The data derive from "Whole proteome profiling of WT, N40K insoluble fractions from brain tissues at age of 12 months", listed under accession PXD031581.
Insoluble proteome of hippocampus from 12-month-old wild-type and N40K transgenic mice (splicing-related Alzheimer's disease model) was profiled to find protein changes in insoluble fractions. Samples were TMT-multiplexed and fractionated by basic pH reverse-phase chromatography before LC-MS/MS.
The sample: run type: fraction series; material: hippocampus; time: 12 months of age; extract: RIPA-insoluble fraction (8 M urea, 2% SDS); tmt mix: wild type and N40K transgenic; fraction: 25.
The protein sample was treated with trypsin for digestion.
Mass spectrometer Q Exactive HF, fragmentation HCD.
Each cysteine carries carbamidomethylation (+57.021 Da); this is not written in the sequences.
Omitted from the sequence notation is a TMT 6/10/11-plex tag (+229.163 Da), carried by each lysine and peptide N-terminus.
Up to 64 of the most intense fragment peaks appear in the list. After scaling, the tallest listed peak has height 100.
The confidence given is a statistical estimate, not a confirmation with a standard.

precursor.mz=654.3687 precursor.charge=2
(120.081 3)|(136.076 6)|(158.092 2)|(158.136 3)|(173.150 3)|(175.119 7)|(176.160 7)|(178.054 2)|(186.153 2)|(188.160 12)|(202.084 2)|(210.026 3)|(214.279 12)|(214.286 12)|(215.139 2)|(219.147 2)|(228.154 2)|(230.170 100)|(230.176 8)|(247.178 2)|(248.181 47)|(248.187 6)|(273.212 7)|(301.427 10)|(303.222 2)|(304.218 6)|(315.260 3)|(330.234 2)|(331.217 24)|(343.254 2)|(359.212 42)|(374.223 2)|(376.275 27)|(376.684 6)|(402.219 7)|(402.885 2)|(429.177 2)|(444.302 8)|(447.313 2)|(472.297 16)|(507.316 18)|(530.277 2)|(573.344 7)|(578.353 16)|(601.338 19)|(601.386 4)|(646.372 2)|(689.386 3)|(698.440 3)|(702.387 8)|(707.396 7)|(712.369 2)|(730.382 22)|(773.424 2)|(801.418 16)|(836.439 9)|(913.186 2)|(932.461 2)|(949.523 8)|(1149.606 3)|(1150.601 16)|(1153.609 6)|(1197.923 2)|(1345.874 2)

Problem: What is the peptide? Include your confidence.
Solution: EIEEAMK [very high]

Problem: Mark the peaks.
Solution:
230.17	intact tag
331.22	a1
359.21	b1
376.28	y1
444.30	a2
472.30	b2
507.32	y2
573.34	a3
578.35	y3
601.34	b3
689.39	y4-18
702.39	a4
707.40	y4
712.37	b4-18
730.38	b4
773.42	a5
801.42	b5
836.44	y5
932.46	b6
949.52	y6

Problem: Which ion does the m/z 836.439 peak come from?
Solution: That's y5 at m/z 836.439, in other words the last 5 residues (EEAMK), charge 1+.

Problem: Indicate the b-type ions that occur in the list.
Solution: b1, b2, b3, b4, b5 and b6.